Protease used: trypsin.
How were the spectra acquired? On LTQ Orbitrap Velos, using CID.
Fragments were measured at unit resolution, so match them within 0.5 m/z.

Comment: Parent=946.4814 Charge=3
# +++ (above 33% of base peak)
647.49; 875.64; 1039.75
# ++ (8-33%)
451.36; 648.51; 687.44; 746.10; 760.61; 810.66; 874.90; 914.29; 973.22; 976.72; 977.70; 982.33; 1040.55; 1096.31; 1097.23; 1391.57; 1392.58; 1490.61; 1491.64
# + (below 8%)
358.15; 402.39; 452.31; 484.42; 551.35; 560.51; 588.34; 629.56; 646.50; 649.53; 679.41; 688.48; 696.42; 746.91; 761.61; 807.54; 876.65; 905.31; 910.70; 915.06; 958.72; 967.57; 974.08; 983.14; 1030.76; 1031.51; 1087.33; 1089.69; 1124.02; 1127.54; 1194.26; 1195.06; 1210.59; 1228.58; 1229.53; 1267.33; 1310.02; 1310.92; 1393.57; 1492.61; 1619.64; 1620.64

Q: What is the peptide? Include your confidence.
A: [+304.2054]-M[+15.9949]VQQC[+57.0215]C[+57.0215]TYVEEITDLPVK[+304.2054] - 99%

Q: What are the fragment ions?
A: 451.36: y1 | 647.49: y3 | 760.61: y4 | 875.64: y5 | 976.72: y6 | 1089.69: y7 | 452.31: b1 | 551.35: b2 | 679.41: b3 | 807.54: b4 | 967.57: b5 | 1127.54: b6 | 1228.58: b7 | 1391.57: b8 | 1490.61: b9 | 746.10: b9(2+) | 1619.64: b10 | 810.66: b10(2+) | 874.90: b11(2+) | 982.33: b13(2+) | 1039.75: b14(2+) | 1096.31: b15(2+) | 629.56: y3-H2O | 958.72: y6-H2O | 1210.59: b7-H2O | 973.22: b13-H2O(2+) | 648.51: y3 isotope | 761.61: y4 isotope | 876.65: y5 isotope | 977.70: y6 isotope | 1229.53: b7 isotope | 1392.58: b8 isotope | 1491.64: b9 isotope | 1620.64: b10 isotope

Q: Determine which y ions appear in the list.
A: y1, y3, y4, y5, y6 and y7.